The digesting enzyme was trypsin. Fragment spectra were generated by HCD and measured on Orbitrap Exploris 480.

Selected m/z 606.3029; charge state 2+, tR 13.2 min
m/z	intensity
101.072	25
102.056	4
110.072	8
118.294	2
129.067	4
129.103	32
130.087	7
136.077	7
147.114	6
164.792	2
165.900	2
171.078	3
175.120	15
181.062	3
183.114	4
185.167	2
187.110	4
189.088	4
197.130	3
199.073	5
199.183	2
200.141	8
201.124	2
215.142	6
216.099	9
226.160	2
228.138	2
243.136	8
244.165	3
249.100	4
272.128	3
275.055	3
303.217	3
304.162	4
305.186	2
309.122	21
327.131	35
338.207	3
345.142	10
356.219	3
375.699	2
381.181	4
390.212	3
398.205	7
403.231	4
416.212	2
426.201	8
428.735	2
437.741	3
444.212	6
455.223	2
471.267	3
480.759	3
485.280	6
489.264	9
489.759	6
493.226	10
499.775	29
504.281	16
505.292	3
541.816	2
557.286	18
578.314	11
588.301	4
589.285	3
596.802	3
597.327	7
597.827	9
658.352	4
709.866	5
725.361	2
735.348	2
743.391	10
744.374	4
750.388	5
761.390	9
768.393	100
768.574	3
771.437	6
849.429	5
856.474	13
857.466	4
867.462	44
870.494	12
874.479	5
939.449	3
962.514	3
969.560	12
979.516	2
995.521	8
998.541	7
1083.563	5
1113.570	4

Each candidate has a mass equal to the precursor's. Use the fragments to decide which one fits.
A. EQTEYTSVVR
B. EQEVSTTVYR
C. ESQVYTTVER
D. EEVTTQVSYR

Choice C, ESQVYTTVER. Match counts for b and y ions: 1 for A, 1 for B, 9 for C and 1 for D.

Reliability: almost certain, 99%
Ion assignments:
imm. Q	101.072
a1	102.056
imm. Y	136.077
y1	175.120
a2	189.088
b2-H2O	199.073
y2	304.162
b3-H2O	327.131
b3	345.142
y6-H2O++	375.699
y3	403.231
b4-H2O	426.201
b4	444.212
y8-H2O++	489.264
y4	504.281
y5-NH3	588.301
y6-H2O	750.388
y6	768.393
y7	867.462
y8	995.521